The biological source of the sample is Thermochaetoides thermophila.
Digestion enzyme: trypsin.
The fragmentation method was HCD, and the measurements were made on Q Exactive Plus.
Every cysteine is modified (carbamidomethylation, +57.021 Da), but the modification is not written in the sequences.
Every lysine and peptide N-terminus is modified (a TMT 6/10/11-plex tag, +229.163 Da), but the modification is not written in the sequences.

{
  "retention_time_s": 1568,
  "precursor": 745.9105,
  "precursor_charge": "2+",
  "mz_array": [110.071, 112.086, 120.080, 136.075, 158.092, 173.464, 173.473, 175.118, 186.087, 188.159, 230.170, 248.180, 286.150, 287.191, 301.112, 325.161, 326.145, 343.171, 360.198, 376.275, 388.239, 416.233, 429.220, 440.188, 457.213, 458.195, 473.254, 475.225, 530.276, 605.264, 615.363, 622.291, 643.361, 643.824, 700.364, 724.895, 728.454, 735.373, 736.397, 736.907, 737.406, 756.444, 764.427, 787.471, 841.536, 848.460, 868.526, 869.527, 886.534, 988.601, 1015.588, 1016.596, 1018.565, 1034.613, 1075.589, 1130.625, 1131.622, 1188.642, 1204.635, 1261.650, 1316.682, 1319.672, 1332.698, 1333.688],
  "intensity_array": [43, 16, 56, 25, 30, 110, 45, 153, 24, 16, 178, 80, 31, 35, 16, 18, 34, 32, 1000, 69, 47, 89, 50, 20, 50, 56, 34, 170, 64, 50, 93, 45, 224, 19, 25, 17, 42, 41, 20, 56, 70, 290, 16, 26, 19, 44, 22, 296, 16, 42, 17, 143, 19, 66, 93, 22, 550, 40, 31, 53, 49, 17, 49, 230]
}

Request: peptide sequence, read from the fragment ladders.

The precursor at m/z 745.9105, charge 2+, has a neutral mass of 1489.806 Da.

y ladder (C-terminus first), start = water + proton (19.018):
y1 175.118: +156.100 = R
y3 360.198: +185.080 = a gap that fits A + N, or G + Q (order open)
y4 475.225: +115.027 = maybe D
y5 622.291: +147.066 = F
y6 735.373: +113.082 = L/I
y7 848.460: +113.087 = L/I
y9 1018.565: +170.105 = a gap that fits A + V, or G + L/I (order open)
y10 1075.589: +57.024 = G
y11 1204.635: +129.046 = E
What remains between the final y ion and the whole peptide (MH+)? 286.18 = G with the terminal +229.16

b ions: N-terminus first, starting mass one proton (1.007):
b1 287.191: +286.184 = G with the terminal +229.16
b2 416.233: +129.042 = E
b3 473.254: +57.021 = G
b4 530.276: +57.022 = G
b5 643.361: +113.085 = L/I
b6 756.444: +113.083 = L/I
b7 869.527: +113.083 = L/I
b8 1016.596: +147.069 = F
b9 1131.622: +115.026 = maybe D
b10 1188.642: +57.020 = G
How far from the last b ion to MH+ minus water? 284.16 = a gap that fits Q + R (order open)

b 1188.642 plus y 175.118 differs from the neutral mass plus two protons by 128.06 = Q

These steps get as far as GEGGLLLF[115.026 Da]GQR, leaving the gaps open. L = Leu or Ile.

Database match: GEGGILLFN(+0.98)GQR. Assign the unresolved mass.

N(+0.98) weighs 115.027, for the gap of 115.026.
Total: 1489.809 Da calculated, 1489.806 Da from the precursor.

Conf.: firm, 99%
Peak assignments:
imm R-NH3 112.086
imm F 120.080
y1-NH3 158.092
y1 175.118
int(GQ) 186.087
whole tag 230.170
y2-NH3 286.150
b1 287.191
int(N(+0.98)GQ) 301.112
y3-NH3 343.171
y3 360.198
a2 388.239
b2 416.233
y4-H2O 457.213
y4-NH3 458.195
b3 473.254
y4 475.225
b4 530.276
y5-NH3 605.264
a5 615.363
y5 622.291
b5 643.361
y6 735.373
precursor-H2O 2+ 736.907
precursor-H2O 2+ 13C 737.406
b6 756.444
a7 841.536
y7 848.460
b7 869.527
a8 988.601
b8 1016.596
y9 1018.565
y10 1075.589
b9 1131.622
b10 1188.642
y11 1204.635